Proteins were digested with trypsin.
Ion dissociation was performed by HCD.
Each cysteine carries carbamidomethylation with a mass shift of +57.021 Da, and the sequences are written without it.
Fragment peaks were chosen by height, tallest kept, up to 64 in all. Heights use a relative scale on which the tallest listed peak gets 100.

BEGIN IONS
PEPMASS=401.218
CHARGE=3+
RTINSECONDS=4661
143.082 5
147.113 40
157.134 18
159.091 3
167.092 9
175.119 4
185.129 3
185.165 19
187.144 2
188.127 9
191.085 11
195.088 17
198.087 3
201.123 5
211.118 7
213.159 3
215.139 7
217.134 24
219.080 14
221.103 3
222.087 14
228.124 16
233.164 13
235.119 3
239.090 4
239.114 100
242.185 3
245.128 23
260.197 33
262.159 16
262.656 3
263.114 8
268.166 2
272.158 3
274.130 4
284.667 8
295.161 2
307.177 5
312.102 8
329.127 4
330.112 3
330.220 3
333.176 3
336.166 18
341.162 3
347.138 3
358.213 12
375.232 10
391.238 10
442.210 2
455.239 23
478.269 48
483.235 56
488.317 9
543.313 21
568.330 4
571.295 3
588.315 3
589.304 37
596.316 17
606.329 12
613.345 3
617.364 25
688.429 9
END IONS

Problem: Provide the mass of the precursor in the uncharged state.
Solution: 1200.632 Da, which is the difference m/z − 1.00728 multiplied by 3.

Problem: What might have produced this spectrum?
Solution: THPFLQSMLK, 0.99

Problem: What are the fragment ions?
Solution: y1 (147.113), internal SM-CO (191.085), a2 (211.118), internal PF-CO (217.134), internal SM (219.080), b2-H2O (221.103), internal HP (235.119), b2 (239.114), y2-H2O (242.185), internal PF (245.128), y2 (260.197), internal QSM-H2O (329.127), b3 (336.166), internal QSM (347.138), internal PFL (358.213), y3 (391.238), a4 (455.239), y4 (478.269), b4 (483.235), y5-H2O (588.315), y5-NH3 (589.304), b5 (596.316), y5 (606.329)

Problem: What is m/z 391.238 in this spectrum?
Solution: m/z 391.238 is identified as y3, representing the last 3 residues (MLK), charge 1+.

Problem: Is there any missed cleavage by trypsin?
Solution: None present.